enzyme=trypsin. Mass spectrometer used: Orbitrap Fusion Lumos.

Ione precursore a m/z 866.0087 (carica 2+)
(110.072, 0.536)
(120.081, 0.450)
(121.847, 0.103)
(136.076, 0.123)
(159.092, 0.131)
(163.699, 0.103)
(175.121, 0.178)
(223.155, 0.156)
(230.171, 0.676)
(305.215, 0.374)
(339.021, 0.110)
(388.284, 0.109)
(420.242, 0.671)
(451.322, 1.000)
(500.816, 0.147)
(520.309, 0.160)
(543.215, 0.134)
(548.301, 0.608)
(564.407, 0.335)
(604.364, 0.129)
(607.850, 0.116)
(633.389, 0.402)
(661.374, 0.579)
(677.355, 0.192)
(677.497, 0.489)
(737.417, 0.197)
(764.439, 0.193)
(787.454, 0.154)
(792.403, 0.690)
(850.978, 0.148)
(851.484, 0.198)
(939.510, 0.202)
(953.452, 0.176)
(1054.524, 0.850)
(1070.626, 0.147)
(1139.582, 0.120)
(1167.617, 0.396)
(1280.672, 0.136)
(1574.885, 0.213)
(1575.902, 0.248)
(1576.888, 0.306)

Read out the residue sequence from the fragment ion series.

Precursor (2+) at m/z 866.0087: neutral mass 1730.003 Da.

y-ion ladder, read starting at the C-terminus, from H2O plus a proton (19.018):
y1 451.322: +432.304 = K(+304.21)
y2 564.407: +113.085 = L/I
y3 677.497: +113.090 = L/I
y? 1070.626: +393.129 = an unresolved gap
From the last y ion to the whole peptide (MH+): 660.38 = an unresolved gap

In the b series, reading runs from the N-terminus and begins at a proton (1.007):
b1 420.242: +419.235 = D with the terminal +304.21
b2 548.301: +128.059 = Q
b? 939.510: +391.209 = an unresolved gap
b? 1054.524: +115.014 = D
b? 1167.617: +113.093 = L/I
Subtract the last b ion from the whole peptide (MH+, less water): 545.38 = possibly K(+304.21) + L/I (order not shown)

Joining the ladders at b 548.301 and y 1070.626: 113.09 = L/I
Joining the ladders at b 939.510 and y 1070.626: 278.12 = possibly F + M (order not shown)

What the steps support is (tmtpro)-DQL[gap 278.12]DLLK(tmtpro); they leave the rest open. I and L are not distinguished.

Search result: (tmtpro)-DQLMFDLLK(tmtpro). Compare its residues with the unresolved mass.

MF accounts for the 278.12 gap (calc. 278.109).
Its calculated mass is 1729.993 Da, and the precursor gives 1730.003.

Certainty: firm
Identified fragments: [(451.322, "y1"), (564.407, "y2"), (677.497, "y3"), (1070.626, "y6"), (420.242, "b1"), (548.301, "b2"), (939.510, "b5"), (1054.524, "b6"), (1167.617, "b7"), (520.309, "a2"), (633.389, "a3"), (120.081, "immonium F"), (305.215, "tag ion")]